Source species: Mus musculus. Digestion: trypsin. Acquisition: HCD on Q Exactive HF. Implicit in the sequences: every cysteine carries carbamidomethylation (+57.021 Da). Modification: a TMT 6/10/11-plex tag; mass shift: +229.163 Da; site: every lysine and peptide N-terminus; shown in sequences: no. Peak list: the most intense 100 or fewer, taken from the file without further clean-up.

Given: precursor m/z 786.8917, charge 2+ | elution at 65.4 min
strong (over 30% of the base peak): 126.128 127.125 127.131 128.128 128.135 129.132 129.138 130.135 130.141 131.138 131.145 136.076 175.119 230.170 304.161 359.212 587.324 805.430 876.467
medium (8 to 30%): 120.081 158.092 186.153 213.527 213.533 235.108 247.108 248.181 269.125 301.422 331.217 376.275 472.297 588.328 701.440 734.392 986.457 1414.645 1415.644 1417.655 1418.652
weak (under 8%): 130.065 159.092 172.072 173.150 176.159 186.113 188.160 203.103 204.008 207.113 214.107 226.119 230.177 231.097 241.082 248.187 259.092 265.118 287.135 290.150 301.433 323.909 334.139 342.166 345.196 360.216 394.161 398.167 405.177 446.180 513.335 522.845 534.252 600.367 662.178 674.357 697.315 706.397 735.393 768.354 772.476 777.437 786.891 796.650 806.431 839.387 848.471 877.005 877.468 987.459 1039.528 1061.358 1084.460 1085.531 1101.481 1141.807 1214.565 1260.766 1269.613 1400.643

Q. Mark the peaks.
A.
m/z 175.119: y1 +R
m/z 304.161: y2 +E
m/z 534.252: y4 +TE
m/z 697.315: y5 +Y
m/z 768.354: y6 +A
m/z 839.387: y7 +A
m/z 986.457: y8 +F
m/z 1101.481: y9 +D
m/z 1214.565: y10 +L
m/z 359.212: b1 +E
m/z 472.297: b2 +L
m/z 587.324: b3 +D
m/z 734.392: b4 +F
m/z 805.430: b5 +A
m/z 876.467: b6 +A
m/z 1039.528: b7 +Y
m/z 1269.613: b9 +TE
m/z 158.092: y1-NH3
m/z 287.135: y2-NH3
m/z 1084.460: y9-NH3
m/z 331.217: a1
m/z 706.397: a4
m/z 777.437: a5
m/z 848.471: a6
m/z 786.891: p++
m/z 203.103: internal-TE-CO
m/z 207.113: internal-AY-CO
m/z 231.097: internal-TE
m/z 235.108: internal-AY
m/z 241.082: internal-EE-H2O
m/z 247.108: internal-YT-H2O
m/z 259.092: internal-EE
m/z 265.118: internal-YT
m/z 290.150: internal-FAA
m/z 334.139: internal-DFA
m/z 394.161: internal-YTE
m/z 405.177: internal-DFAA
m/z 120.081: Imm-F
m/z 136.076: Imm-Y
m/z 230.170: intact tag
m/z 126.128: reporter ion
m/z 127.125: reporter ion
m/z 127.131: reporter ion
m/z 128.128: reporter ion
m/z 128.135: reporter ion
m/z 129.132: reporter ion
m/z 129.138: reporter ion
m/z 130.135: reporter ion
m/z 130.141: reporter ion
m/z 131.138: reporter ion
m/z 131.145: reporter ion
m/z 360.216: b1 iso1
m/z 588.328: b3 iso1
m/z 735.393: b4 iso1
m/z 806.431: b5 iso1
m/z 877.468: b6 iso1
m/z 987.459: y8 iso1

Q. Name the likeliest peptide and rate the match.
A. ELDFAAYTEER, probability 99%

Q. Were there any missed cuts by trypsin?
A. There are none.

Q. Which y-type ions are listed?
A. y1, y2, y4, y5, y6, y7, y8, y9 and y10.